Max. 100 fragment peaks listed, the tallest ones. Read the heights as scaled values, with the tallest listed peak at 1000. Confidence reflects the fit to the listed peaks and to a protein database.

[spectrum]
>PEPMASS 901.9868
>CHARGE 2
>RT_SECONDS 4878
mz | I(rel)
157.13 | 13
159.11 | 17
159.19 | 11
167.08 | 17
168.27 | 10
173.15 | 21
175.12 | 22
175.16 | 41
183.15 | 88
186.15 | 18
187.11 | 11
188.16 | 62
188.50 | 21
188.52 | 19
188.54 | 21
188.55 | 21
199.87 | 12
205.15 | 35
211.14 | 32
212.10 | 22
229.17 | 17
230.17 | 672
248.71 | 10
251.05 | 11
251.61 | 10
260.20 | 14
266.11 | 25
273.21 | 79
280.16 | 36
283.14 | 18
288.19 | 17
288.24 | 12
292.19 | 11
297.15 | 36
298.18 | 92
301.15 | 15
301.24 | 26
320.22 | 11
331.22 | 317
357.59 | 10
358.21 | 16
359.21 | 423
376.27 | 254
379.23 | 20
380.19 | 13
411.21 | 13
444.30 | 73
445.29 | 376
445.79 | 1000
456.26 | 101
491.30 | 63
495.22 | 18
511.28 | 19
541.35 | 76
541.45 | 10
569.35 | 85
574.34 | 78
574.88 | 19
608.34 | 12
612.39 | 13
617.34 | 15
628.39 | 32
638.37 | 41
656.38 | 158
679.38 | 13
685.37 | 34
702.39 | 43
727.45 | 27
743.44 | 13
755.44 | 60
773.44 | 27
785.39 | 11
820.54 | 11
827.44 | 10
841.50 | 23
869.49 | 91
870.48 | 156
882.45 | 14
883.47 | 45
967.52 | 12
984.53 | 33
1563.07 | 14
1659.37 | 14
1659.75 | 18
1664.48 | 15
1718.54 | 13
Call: (tmt)-EPISVNPAQM(ox)DK(tmt) (99%)
Mods: a TMT 6/10/11-plex tag on the N-terminus, oxidation on M10 and a TMT 6/10/11-plex tag on K12; Matched intensity: 54%; Cleavages seen: 8 of 11; Protein's organism: Sparus aurata; Observed mass: 1801.959 Da; Order not fixed by the main ion series: P7-M10
Fragment assignments: 376.27 -> y1; 491.30 -> y2; 359.21 -> b1; 456.26 -> b2; 569.35 -> b3; 656.38 -> b4; 755.44 -> b5; 869.49 -> b6; 574.34 -> y3-CH4SO; 702.39 -> y4-CH4SO; 773.44 -> y5-CH4SO; 870.48 -> y6-CH4SO; 984.53 -> y7-CH4SO; 638.37 -> b4-H2O; 331.22 -> a1; 541.35 -> a3; 628.39 -> a4; 727.45 -> a5; 841.50 -> a6; 280.16 -> internal PIS-H2O; 283.14 -> internal NPA; 297.15 -> internal PAQ; 298.18 -> internal PIS; 301.15 -> internal SVN; 511.28 -> internal PISVN; 608.34 -> internal PISVNP; 230.17 -> whole tag

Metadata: In terms of species, the sample is from Sparus aurata. Peptides were generated by digestion with trypsin. MS2 fragmentation method: HCD.